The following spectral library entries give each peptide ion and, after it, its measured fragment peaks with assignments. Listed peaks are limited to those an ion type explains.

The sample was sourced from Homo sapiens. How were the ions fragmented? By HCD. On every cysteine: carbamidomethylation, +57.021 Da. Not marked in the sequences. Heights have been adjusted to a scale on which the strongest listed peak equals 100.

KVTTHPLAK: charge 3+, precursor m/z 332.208
m/z 101.108 ab 3 ion a1
m/z 110.072 ab 50 ion Imm-H
m/z 129.103 ab 100 ion y1-H2O
m/z 130.087 ab 19 ion y1-NH3
m/z 147.113 ab 18 ion y1
m/z 200.140 ab 3 ion y2-H2O
m/z 201.124 ab 3 ion y2-NH3
m/z 211.145 ab 9 ion b2-NH3
m/z 214.648 ab 17 ion y4 2+
m/z 218.152 ab 12 ion y2
m/z 282.181 ab 4 ion internal PLA
m/z 326.531 ab 8 ion parent-NH3 3+
m/z 340.163 ab 3 ion internal TTH
m/z 384.225 ab 6 ion y7 2+
m/z 416.238 ab 2 ion b8-NH3 2+
m/z 424.746 ab 3 ion b8 2+
m/z 428.289 ab 17 ion y4
m/z 433.758 ab 4 ion y8 2+
m/z 565.346 ab 3 ion y5
m/z 567.325 ab 3 ion b5
m/z 666.397 ab 3 ion y6
m/z 767.441 ab 3 ion y7
ID confidence: 99%

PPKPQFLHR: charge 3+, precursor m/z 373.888
m/z 110.072 ab 4 ion Imm-H
m/z 120.082 ab 5 ion Imm-F
m/z 156.594 ab 1 ion y2 2+
m/z 158.093 ab 1 ion y1-NH3
m/z 175.120 ab 21 ion y1
m/z 195.114 ab 2 ion b2
m/z 198.125 ab 1 ion internal PQ-CO
m/z 226.122 ab 7 ion internal PQ
m/z 226.157 ab 29 ion internal PK
m/z 294.169 ab 2 ion y2-H2O
m/z 295.154 ab 2 ion y2-NH3
m/z 312.180 ab 17 ion y2
m/z 323.210 ab 4 ion b3
m/z 339.687 ab 2 ion b6-NH3 2+
m/z 341.538 ab 2 ion y8 3+
m/z 348.202 ab 1 ion b6 2+
m/z 368.212 ab 4 ion parent-NH3 3+
m/z 399.228 ab 39 ion y6 2+
m/z 425.264 ab 15 ion y3
m/z 454.764 ab 2 ion y7-NH3 2+
m/z 463.276 ab 13 ion y7 2+
m/z 473.273 ab 2 ion b8 2+
m/z 486.274 ab 1 ion internal PQFL
m/z 503.294 ab 1 ion y8-NH3 2+
m/z 511.803 ab 32 ion y8 2+
m/z 548.324 ab 2 ion b5
m/z 555.307 ab 2 ion y4-NH3
m/z 572.335 ab 22 ion y4
m/z 623.335 ab 2 ion internal PQFLH
m/z 683.369 ab 2 ion y5-NH3
m/z 695.394 ab 2 ion b6
m/z 700.393 ab 6 ion y5
m/z 780.419 ab 6 ion y6-NH3
m/z 797.447 ab 100 ion y6
m/z 925.548 ab 2 ion y7
ID confidence: 99%

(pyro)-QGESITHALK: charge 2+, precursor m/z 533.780
m/z 110.071 ab 15 ion Imm-H
m/z 129.102 ab 36 ion y1-H2O
m/z 130.086 ab 27 ion y1-NH3
m/z 141.066 ab 3 ion a2
m/z 147.113 ab 48 ion y1
m/z 169.061 ab 11 ion b2
m/z 173.128 ab 15 ion internal SI-CO
m/z 189.086 ab 1 ion internal ES-CO
m/z 197.128 ab 1 ion internal IT-H2O
m/z 199.072 ab 5 ion internal ES-H2O
m/z 201.123 ab 4 ion internal SI
m/z 209.104 ab 9 ion internal HA
m/z 215.139 ab 5 ion internal IT
m/z 217.082 ab 4 ion internal ES
m/z 260.196 ab 16 ion y2
m/z 270.108 ab 7 ion a3
m/z 280.092 ab 5 ion b3-H2O
m/z 298.103 ab 23 ion b3
m/z 310.151 ab 19 ion internal THA
m/z 322.186 ab 3 ion internal HAL
m/z 331.234 ab 31 ion y3
m/z 341.716 ab 1 ion y6 2+
m/z 352.199 ab 2 ion internal ITH
m/z 357.140 ab 12 ion a4
m/z 367.125 ab 24 ion b4-H2O
m/z 385.135 ab 31 ion b4
m/z 385.231 ab 14 ion y7 2+
m/z 423.234 ab 17 ion internal ITHA
m/z 440.750 ab 7 ion y8-H2O 2+
m/z 450.281 ab 2 ion y4-H2O
m/z 452.214 ab 14 ion b9-NH3 2+
m/z 468.292 ab 27 ion y4
m/z 480.207 ab 8 ion b5-H2O
m/z 524.773 ab 13 ion parent-H2O 2+
m/z 551.330 ab 5 ion y5-H2O
m/z 569.341 ab 100 ion y5
m/z 581.256 ab 5 ion b6-H2O
m/z 599.265 ab 9 ion b6
m/z 682.422 ab 24 ion y6
m/z 708.329 ab 5 ion a7
m/z 718.314 ab 8 ion b7-H2O
m/z 736.322 ab 15 ion b7
m/z 769.456 ab 21 ion y7
m/z 779.367 ab 2 ion a8
m/z 789.356 ab 5 ion b8-H2O
m/z 807.363 ab 33 ion b8
m/z 902.434 ab 4 ion b9-H2O
m/z 920.447 ab 21 ion b9
ID confidence: 99%

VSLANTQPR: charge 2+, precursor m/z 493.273
m/z 157.133 ab 4 ion internal LA-CO
m/z 159.112 ab 19 ion a2
m/z 169.097 ab 4 ion b2-H2O
m/z 173.128 ab 11 ion internal SL-CO
m/z 175.119 ab 3 ion y1
m/z 185.128 ab 5 ion internal LA
m/z 187.107 ab 22 ion b2
m/z 201.122 ab 10 ion internal SL
m/z 255.144 ab 4 ion y2-NH3
m/z 272.172 ab 17 ion y2
m/z 282.179 ab 17 ion b3-H2O
m/z 334.672 ab 3 ion y6-H2O 2+
m/z 400.225 ab 13 ion y3
m/z 483.265 ab 3 ion y4-H2O
m/z 501.280 ab 22 ion y4
m/z 597.300 ab 4 ion y5-H2O
m/z 615.319 ab 66 ion y5
m/z 669.329 ab 5 ion y6-NH3
m/z 686.355 ab 100 ion y6
m/z 799.439 ab 46 ion y7
m/z 868.463 ab 5 ion y8-H2O
m/z 886.475 ab 34 ion y8
ID confidence: 99%

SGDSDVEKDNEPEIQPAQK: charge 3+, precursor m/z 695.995
m/z 117.066 ab 6 ion a2
m/z 129.103 ab 13 ion y1-H2O
m/z 130.087 ab 2 ion y1-NH3
m/z 145.062 ab 21 ion b2
m/z 147.113 ab 4 ion y1
m/z 175.072 ab 2 ion internal DS-CO
m/z 199.109 ab 13 ion internal EP-CO
m/z 203.067 ab 4 ion internal DS
m/z 227.104 ab 25 ion internal EP
m/z 244.132 ab 3 ion internal KD
m/z 258.146 ab 5 ion y2-NH3
m/z 260.089 ab 30 ion b3
m/z 275.173 ab 5 ion y2
m/z 297.157 ab 13 ion internal QPA
m/z 329.111 ab 4 ion b4-H2O
m/z 340.189 ab 3 ion internal PEI
m/z 346.211 ab 9 ion y3
m/z 347.121 ab 11 ion b4
m/z 375.118 ab 3 ion internal GDSD
m/z 443.264 ab 100 ion y4
m/z 444.140 ab 11 ion b5-H2O
m/z 446.749 ab 5 ion y8-H2O 2+
m/z 455.755 ab 69 ion y8 2+
m/z 462.149 ab 19 ion b5
m/z 468.247 ab 11 ion internal PEIQ
m/z 470.192 ab 4 ion internal NEPE
m/z 487.221 ab 7 ion internal EKDN
m/z 515.210 ab 5 ion b10-H2O 2+
m/z 524.218 ab 4 ion b10 2+
m/z 554.299 ab 20 ion y5-NH3
m/z 561.220 ab 4 ion b6
m/z 571.324 ab 14 ion y5
m/z 588.739 ab 12 ion b11 2+
m/z 636.335 ab 3 ion internal PEIQPA
m/z 684.411 ab 35 ion y6
m/z 690.256 ab 4 ion b7
m/z 763.388 ab 6 ion y13 2+
m/z 813.447 ab 25 ion y7
m/z 870.438 ab 5 ion y15 2+
m/z 910.504 ab 86 ion y8
m/z 913.956 ab 5 ion y16 2+
m/z 933.385 ab 5 ion b9
m/z 971.471 ab 4 ion y17 2+
m/z 1047.434 ab 13 ion b10
m/z 1176.469 ab 32 ion b11
ID confidence: 99%